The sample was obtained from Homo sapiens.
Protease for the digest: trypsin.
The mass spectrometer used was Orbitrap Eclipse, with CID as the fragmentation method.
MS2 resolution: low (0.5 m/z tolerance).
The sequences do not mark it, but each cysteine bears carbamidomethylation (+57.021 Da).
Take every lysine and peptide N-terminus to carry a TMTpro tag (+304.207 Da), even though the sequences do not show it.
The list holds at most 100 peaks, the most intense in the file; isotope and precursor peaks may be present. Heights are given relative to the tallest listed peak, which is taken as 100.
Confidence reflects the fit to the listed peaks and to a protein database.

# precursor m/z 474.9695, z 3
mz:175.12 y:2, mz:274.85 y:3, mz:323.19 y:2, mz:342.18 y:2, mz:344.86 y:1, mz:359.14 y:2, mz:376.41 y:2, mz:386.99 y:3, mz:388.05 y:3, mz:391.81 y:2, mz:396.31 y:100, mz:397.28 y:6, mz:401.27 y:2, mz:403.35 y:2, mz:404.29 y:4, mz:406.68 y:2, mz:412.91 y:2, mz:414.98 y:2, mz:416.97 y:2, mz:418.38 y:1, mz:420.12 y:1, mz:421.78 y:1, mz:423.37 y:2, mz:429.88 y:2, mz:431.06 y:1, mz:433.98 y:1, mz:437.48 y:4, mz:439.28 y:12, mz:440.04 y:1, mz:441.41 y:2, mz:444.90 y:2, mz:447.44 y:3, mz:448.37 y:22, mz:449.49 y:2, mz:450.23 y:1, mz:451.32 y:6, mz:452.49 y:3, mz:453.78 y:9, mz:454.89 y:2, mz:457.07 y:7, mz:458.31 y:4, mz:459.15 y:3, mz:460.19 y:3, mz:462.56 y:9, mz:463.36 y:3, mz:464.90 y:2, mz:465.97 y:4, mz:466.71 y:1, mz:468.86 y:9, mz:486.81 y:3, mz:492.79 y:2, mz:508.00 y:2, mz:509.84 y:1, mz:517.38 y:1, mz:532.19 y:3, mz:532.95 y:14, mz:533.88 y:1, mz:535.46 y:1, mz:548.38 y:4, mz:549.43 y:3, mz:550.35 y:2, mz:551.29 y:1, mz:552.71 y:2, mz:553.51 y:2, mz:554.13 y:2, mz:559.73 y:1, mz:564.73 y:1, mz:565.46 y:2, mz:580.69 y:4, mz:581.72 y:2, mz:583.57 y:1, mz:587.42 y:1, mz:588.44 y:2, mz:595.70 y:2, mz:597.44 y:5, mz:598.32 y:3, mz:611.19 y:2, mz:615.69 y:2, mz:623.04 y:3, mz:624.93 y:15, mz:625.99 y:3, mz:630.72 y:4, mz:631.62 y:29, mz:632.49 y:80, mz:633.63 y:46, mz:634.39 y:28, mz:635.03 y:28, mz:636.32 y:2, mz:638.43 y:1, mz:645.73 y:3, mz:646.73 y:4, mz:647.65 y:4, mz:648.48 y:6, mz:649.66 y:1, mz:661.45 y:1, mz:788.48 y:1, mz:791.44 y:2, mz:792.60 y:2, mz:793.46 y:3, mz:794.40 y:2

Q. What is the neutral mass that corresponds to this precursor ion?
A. 1421.887 Da, i.e. (m/z − 1.00728) × 3.

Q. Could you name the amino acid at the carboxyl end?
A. Arginine, symbol R.

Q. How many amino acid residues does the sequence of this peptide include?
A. 7 amino acid residues.

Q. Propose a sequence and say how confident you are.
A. VLDKPSR, 95%

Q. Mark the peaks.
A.
y4++ 396.31
b3 632.49
b6++ 624.93
b4++ 532.95
y5++ 453.78
b1 404.29

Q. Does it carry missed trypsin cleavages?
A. None present.

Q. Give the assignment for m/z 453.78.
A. The signal at m/z 453.78 is annotated y5++: the last 5 residues (DKPSR), charge 2+.